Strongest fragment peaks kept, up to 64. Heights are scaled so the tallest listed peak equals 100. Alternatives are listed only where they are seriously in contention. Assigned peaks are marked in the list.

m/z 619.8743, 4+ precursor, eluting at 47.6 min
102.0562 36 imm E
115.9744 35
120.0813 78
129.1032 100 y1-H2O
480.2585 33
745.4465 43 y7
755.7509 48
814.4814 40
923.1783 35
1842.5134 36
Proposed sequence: KLADQIGEPLVGVILGQGVETLVK
Probability correct: 60%
Also possible: anything else (prob. 40%)
Precursor neutral mass: 2475.468 Da

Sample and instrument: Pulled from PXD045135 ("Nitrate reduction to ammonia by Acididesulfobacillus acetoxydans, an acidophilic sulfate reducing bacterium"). The sample comes from Acididesulfobacillus acetoxydans. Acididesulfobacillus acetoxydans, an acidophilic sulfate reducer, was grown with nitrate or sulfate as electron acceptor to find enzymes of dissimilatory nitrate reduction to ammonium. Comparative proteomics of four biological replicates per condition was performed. Cells sonicated, proteins reduced, alkylated, captured by protein aggregation capture, trypsin digested, C8 cleanup; nanoLC EASY-nLC1000 C18 50 min gradient, Orbitrap Exploris 480 DDA, MaxQuant LFQ. Sample conditions: strain: DSM 29876; material: cells; medium: anoxic basal medium with glycerol and yeast extract; time: mid-exponential phase; treatment: sulfate as electron acceptor (20 mM sulfate). Proteins were digested with trypsin. How were the spectra acquired? On Orbitrap Exploris 480, using HCD.